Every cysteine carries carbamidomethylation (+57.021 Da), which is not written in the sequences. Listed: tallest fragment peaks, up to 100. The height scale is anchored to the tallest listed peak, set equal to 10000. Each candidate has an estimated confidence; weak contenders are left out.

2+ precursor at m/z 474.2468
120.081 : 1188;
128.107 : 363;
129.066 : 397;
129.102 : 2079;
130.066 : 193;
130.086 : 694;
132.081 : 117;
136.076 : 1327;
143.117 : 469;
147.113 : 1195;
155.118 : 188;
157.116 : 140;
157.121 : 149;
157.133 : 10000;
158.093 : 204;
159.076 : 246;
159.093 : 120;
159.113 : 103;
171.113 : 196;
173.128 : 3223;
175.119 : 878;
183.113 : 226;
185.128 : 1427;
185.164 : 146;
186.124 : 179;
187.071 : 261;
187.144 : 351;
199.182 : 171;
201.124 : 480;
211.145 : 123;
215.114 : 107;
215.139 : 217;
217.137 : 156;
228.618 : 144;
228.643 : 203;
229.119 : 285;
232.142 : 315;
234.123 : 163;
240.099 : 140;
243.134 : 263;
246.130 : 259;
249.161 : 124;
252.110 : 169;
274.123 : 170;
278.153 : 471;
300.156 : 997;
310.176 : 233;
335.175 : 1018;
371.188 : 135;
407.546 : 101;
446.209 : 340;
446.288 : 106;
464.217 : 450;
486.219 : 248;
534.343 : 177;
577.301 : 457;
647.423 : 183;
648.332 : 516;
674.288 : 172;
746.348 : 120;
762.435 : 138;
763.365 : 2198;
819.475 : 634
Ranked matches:
* AIDALEGMK [almost certain]
Elemental formula: C40H70N10O14S; Theoretical neutral mass: 946.4794 Da; Matched intensity: 62%; Cleavages seen: 7 of 8; Residues the ladder does not order: A1-I2
Identified fragments: y1 at 147.113, y2 at 278.153, y3 at 335.175, y4 at 464.217, y5 at 577.301, y6 at 648.332, y7 at 763.365, b2 at 185.128, b3 at 300.156, y1-H2O at 129.102, y1-NH3 at 130.086, y4-H2O at 446.209, a2 at 157.133, internal-DA-CO at 159.076, internal-DA at 187.071, internal-ID-CO at 201.124, internal-LE-CO at 215.139, internal-ID at 229.119, internal-LE at 243.134

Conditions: Proteins were subjected to digestion with trypsin. MS2 spectra: HCD, acquired on Q Exactive HF.